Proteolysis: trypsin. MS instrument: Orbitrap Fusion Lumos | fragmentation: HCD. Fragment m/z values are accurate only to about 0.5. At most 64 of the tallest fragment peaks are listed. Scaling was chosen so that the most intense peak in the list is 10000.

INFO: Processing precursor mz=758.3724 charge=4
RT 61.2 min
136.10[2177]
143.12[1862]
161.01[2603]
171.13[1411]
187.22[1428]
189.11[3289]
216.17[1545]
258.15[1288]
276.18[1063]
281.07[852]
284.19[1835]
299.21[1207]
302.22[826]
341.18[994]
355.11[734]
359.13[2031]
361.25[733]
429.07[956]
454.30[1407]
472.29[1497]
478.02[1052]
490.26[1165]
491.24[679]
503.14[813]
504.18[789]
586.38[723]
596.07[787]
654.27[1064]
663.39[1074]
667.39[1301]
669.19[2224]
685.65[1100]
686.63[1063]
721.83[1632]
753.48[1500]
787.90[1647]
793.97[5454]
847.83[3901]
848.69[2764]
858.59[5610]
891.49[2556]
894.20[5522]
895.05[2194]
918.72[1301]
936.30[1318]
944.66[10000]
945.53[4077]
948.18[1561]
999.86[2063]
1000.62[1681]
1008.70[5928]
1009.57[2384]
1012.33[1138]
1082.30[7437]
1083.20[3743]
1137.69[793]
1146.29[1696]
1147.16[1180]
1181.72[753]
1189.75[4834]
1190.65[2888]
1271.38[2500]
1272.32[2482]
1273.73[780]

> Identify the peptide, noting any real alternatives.
STSTLYSQFQTAESENRSYEGILYKK - 0.99

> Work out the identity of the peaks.
| m/z | ion |
|---|---|
| 136.10 | imm(Y) |
| 161.01 | a2 |
| 171.13 | b2-H2O |
| 189.11 | b2 |
| 258.15 | b3-H2O or y2-NH3 |
| 276.18 | b3 |
| 359.13 | b4-H2O |
| 361.25 | y6 2+ |
| 472.29 | b5-H2O |
| 490.26 | b5 |
| 793.97 | y13 2+ |
| 847.83 | y21 3+ |
| 858.59 | y14 2+ |
| 894.20 | y15 2+ |
| 944.66 | y16 2+ |
| 1008.70 | y17 2+ |
| 1082.30 | y18 2+ |
| 1146.29 | y19 2+ |
| 1189.75 | y20 2+ |
| 1271.38 | y21 2+ |

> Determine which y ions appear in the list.
y6, y13, y14, y15, y16, y17, y18, y19, y20 and y21.

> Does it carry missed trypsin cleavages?
2, namely after R17 and K25.

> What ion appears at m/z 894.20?
m/z 894.20 is due to y15 2+, that is, the last 15 residues (AESENRSYEGILYKK), charge 2+.

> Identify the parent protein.
Myotubularin-related protein 5 (Sbf1, Q6ZPE2), residues 1746 to 1771.